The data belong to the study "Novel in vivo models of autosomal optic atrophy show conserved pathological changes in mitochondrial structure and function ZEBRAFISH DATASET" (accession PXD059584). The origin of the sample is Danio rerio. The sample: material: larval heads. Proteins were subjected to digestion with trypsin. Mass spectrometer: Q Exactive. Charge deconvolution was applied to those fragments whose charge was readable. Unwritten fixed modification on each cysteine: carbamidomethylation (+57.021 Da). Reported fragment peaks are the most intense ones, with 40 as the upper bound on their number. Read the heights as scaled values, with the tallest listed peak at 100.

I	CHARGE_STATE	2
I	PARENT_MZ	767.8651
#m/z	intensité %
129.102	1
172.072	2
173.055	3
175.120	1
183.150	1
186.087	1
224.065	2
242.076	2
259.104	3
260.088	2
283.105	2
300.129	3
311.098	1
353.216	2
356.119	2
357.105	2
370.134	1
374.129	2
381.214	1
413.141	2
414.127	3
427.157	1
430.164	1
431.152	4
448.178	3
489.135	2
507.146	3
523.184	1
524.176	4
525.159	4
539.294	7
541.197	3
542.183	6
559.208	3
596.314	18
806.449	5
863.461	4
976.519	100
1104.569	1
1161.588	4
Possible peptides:
1. DGSNGQP(ox)GPIGPP(ox)GPR, probability 65%
Fragment annotation: 172.072 int NG | 173.055 b2 | 175.120 y1 | 186.087 int GQ | 242.076 b3-H2O | 259.104 int GSN | 260.088 b3 | 300.129 int NGQ | 356.119 b4-H2O | 357.105 b4-NH3 | 374.129 b4 | 381.214 int P(ox)GPI | 413.141 b5-H2O | 414.127 b5-NH3 | 431.152 b5 | 539.294 y5 | 541.197 b6-H2O | 542.183 b6-NH3 | 559.208 b6 | 596.314 y6 | 806.449 y8 | 863.461 y9 | 976.519 y10 | 1104.569 y11 | 1161.588 y12